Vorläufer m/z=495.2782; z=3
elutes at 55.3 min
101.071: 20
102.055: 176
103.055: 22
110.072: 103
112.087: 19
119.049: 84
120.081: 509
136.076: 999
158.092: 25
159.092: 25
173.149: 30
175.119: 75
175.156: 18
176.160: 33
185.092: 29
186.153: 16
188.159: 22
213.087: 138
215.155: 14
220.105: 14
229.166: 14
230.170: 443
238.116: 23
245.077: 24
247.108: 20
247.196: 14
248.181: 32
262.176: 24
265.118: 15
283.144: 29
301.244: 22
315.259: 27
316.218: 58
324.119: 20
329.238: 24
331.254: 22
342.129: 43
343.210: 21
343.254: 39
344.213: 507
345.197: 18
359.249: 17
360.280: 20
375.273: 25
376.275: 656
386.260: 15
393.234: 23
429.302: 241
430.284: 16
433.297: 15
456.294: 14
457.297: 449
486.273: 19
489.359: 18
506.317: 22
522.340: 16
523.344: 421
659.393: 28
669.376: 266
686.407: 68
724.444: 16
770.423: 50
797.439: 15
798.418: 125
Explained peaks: y1 +K[TMT6plex] = 376.275 | y2 +F = 523.344 | y2++ = 262.176 | y3 +Y = 686.407 | b1 +[TMT6plex]-N = 344.213 | b2 +I = 457.297 | b4 +PD = 669.376 | b5 +E = 798.418 | y1-NH3 = 359.249 | y2-NH3 = 506.317 | y4-H2O = 797.439 | a1 = 316.218 | a2 = 429.302 | a5 = 770.423 | int. PD-CO = 185.092 | int. PD = 213.087 | int. DE = 245.077 | int. PDE-H2O = 324.119 | int. PDE = 342.129 | imm(E) = 102.055 | imm(F) = 120.081 | imm(Y) = 136.076 | tag ion = 230.170
ID: [TMT6plex]-NIPDEYFK[TMT6plex], probability 0.99
Formula: C64[13C]8H108N12[15N]2O19
Theoretical neutral mass: 1482.8124 Da
Precursor error: +0.2 ppm
Taxon: Homo sapiens
Neutral mass: 1482.813 Da
Peptide ends: one end was not made by the enzyme
Order not shown by the fragments: P3-D4

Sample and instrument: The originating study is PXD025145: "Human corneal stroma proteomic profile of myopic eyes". Species of origin: Homo sapiens. Protein cleavage by trypsin. Fragment spectra were generated by HCD and measured on Q Exactive.